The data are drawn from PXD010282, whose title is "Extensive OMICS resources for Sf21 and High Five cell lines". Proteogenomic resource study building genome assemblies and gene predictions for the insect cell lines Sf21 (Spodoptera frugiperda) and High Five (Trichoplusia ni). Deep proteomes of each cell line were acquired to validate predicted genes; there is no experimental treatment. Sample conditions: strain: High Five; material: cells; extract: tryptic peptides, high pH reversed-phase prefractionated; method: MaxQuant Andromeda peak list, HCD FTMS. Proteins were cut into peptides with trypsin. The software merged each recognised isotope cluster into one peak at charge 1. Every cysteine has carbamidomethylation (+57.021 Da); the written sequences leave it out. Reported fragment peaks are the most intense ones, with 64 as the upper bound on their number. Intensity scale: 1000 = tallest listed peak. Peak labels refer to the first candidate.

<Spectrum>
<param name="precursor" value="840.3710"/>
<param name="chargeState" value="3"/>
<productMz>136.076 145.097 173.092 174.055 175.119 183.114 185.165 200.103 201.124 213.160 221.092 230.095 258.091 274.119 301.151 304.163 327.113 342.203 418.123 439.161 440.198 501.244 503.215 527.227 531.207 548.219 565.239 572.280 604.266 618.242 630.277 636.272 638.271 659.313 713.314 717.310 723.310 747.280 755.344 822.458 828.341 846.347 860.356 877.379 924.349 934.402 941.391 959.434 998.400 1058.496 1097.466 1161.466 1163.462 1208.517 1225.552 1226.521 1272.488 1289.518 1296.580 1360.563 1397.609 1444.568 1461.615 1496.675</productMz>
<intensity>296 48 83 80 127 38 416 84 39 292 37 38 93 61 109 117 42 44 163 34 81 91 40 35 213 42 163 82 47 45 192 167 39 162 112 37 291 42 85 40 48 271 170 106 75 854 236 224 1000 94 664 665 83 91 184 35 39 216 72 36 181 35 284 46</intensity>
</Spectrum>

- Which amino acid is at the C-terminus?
  Arginine, i.e. R.

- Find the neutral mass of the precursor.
  Evaluating 3 × (m/z − 1.00728) gives 2518.091 Da.

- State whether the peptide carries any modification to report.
  Yes; dioxidation on W15 and oxidation on M19.

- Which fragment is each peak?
  imm(Y): 136.08
internal TA-CO: 145.10
internal TA: 173.09
y1: 175.12
internal VT-H2O: 183.11
a2: 185.17
internal AQ: 200.10
internal VT: 201.12
b2: 213.16
internal YG: 221.09
internal PC-CO: 230.10
internal PC: 258.09
y4-H2O²⁺: 274.12
internal TAQ: 301.15
y2: 304.16
b3: 342.20
internal PCC: 418.12
internal YGW(+31.99): 439.16
y4-CH4SO: 501.24
internal PCCI: 531.21
y4-NH3: 548.22
y4: 565.24
y5-CH4SO: 572.28
internal PCCIV: 630.28
y5: 636.27
y6-CH4SO: 659.31
y6: 723.31
b7-H2O: 828.34
b7: 846.35
y7-CH4SO: 877.38
y7-NH3: 924.35
y8-CH4SO: 934.40
y7: 941.39
b8: 959.43
y8: 998.40
b9: 1058.50
y9-CH4SO: 1097.47
y9: 1161.47
y10-NH3: 1272.49
y10: 1289.52
y11: 1360.56
y12-CH4SO: 1397.61
y12-NH3: 1444.57
y12: 1461.62
y13-CH4SO: 1496.68

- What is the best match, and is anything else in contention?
  #1 LVESPCCIVTAQYGW(+31.99)SANM(+15.99)ER (confidence 90%)